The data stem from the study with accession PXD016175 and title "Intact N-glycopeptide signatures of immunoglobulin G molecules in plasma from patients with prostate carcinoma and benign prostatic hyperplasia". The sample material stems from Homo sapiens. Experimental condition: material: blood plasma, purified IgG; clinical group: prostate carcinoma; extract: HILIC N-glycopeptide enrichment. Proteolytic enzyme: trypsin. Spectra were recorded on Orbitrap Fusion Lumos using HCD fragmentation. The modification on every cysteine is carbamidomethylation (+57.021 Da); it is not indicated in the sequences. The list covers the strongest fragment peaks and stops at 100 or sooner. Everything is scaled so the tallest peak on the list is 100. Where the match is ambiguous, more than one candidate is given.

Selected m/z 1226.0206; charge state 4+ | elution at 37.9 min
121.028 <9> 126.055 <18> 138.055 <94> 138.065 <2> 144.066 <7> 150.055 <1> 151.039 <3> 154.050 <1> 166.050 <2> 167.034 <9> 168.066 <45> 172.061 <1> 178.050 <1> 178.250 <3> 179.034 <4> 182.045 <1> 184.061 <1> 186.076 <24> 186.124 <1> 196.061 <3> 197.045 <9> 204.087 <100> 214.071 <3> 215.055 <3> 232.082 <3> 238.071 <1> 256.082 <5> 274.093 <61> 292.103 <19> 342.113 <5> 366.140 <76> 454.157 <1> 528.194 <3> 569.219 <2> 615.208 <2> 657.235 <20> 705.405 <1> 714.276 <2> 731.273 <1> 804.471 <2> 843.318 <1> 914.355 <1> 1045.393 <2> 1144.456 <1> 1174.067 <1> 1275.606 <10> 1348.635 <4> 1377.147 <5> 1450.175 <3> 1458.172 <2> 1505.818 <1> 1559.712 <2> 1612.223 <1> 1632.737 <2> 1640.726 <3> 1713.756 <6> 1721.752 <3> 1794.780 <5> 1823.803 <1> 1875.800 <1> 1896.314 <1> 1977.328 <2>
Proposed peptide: LAGKPTHVN[Glycan:HexNAc5Hex5Fuc1NeuAc2]VSVVMAEVDGTCY (0.90)
Molecular formula: C199H322N34O103S2
Monoisotopic mass: 4900.0445 Da
Error: +1.8 ppm
Explained intensity: 81%
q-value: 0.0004
Precursor neutral mass: 4900.053 Da
Peaks accounted for: [(342.113, "y2"), (615.208, "y5"), (714.276, "y6"), (843.318, "y7"), (914.355, "y8"), (1045.393, "y9"), (1144.456, "y10"), (705.405, "b7"), (804.471, "b8"), (138.055, "ox HexNAc fragment"), (144.066, "ox HexNAc fragment"), (168.066, "ox HexNAc-2H2O"), (186.076, "ox HexNAc-H2O"), (204.087, "ox HexNAc"), (274.093, "ox NeuAc-H2O"), (292.103, "ox NeuAc"), (366.140, "ox HexHexNAc"), (528.194, "ox Hex2HexNAc"), (657.235, "ox HexHexNAcNeuAc"), (1174.067, "Y0++"), (1275.606, "Y1++"), (1348.635, "Y1+Fuc++"), (1377.147, "Y2++"), (1450.175, "Y2+Fuc++"), (1458.172, "Y3++"), (186.124, "int. GK")]